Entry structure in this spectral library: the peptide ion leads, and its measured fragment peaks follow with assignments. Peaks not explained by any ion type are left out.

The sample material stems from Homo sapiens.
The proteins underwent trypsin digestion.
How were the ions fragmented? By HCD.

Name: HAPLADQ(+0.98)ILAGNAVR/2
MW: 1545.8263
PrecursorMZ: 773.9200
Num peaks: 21
175.119 3 y1
181.108 27 a2
183.148 3 int. PL-CO
209.103 63 b2
211.144 2 int. PL
282.180 2 int. APL
419.239 2 b4
587.326 8 y6
639.334 2 int. PLADQ(+0.98)I
669.873 14 y13++
700.406 11 y7
705.385 2 y14++
764.916 2 prec-H2O++
765.412 2 prec-NH3++
813.498 6 y8
942.535 10 y9
1057.558 11 y10
1128.596 14 y11
1241.670 5 y12
1338.734 100 y13
1409.780 5 y14
Estimated confidence: firm

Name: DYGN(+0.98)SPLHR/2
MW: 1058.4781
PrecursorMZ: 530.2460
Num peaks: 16
86.097 49 immonium L/I
88.040 4 a1
110.072 25 immonium H
136.076 24 immonium Y
175.119 25 y1
251.102 100 a2
279.097 13 b2
305.177 5 y5++
312.179 8 y2
391.200 7 y7++
425.261 2 y3
472.734 5 y8++
522.315 17 y4
609.346 21 y5
724.371 6 y6
781.396 32 y7
Estimated confidence: firm

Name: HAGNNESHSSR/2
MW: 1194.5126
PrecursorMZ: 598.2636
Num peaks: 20
110.072 100 immonium H
175.119 6 y1
181.109 36 a2
209.103 73 b2
248.114 10 b3-H2O
262.151 1 y2
266.125 1 b3
349.183 5 y3
486.240 4 y4
573.274 11 y5
623.255 1 b6
702.315 3 y6
710.287 1 b7
816.361 5 y7
930.396 5 y8
969.419 1 y9-H2O
970.393 4 y9-NH3
987.425 45 y9
1041.432 2 y10-NH3
1058.458 24 y10
Estimated confidence: firm

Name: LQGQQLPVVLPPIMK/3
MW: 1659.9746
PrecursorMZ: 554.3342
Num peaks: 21
129.103 12 y1-H2O
147.113 10 y1
169.134 25 int. PV-CO
186.088 7 int. QG
197.129 19 int. PV
211.144 7 int. LP
242.150 15 b2
278.154 6 y2
296.197 12 int. PVV
308.197 10 int. LPP
314.146 13 int. QGQ
427.231 13 b4
439.238 8 int. PPIM
488.290 11 y4
538.264 11 b5-NH3
585.344 100 y5
668.375 17 b6
698.428 16 y6
797.497 16 y7
864.491 7 b8
993.624 12 y9
Estimated confidence: firm